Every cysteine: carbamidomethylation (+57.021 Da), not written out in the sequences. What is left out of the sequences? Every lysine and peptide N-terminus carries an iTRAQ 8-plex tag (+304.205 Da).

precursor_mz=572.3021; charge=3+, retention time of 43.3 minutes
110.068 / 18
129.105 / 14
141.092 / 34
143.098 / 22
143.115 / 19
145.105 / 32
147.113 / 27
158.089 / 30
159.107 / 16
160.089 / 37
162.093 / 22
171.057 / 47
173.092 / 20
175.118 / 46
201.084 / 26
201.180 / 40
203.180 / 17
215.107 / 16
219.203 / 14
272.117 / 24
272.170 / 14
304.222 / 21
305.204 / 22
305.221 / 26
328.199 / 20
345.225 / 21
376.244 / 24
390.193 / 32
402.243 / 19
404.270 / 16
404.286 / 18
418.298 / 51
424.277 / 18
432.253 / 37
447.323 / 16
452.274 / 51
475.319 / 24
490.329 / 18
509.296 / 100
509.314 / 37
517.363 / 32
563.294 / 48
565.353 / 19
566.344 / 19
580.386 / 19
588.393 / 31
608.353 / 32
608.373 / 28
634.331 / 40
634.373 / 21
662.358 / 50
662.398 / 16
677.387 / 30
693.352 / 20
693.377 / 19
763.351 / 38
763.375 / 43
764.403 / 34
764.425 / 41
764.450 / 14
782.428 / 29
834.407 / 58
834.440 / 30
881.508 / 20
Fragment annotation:
175.12  y1 +R
345.23  y3 +LG
432.25  y4 +S
563.29  y5 +M
634.33  y6 +A
763.38  y7 +E
834.41  y8 +A
452.27  b1 +F
509.30  b2 +G
608.37  b3 +V
782.43  b5 +SS
881.51  b6 +V
158.09  y1-NH3
328.20  y3-NH3
677.39  b4-H2O
764.43  b5-H2O
424.28  a1
580.39  a3
Top hit: FGVSSVAEAMSLGR (secure)
Calculated monoisotopic mass: 1713.9027 Da; Error: -10.6 ppm; Backbone bonds with an ion: 11 of 13; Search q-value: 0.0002; Protein match: DNA polymerase delta catalytic subunit (Pold1, P52431); Residues whose order the peaks leave open: L12-G13

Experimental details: Material from Mus musculus was analysed. Experimental condition: material: cultured fibroblast cells; time: 24 h treatment; medium: DMEM with 10% fetal bovine serum; mixed in run: normal NIH-3T3 and Ras-transformed NIH-3T3 cells treated with vehicle (DMSO), geldanamycin, PU-H71 or pochoxime A. The protease used was trypsin. The instrument in this experiment was TripleTOF 5600.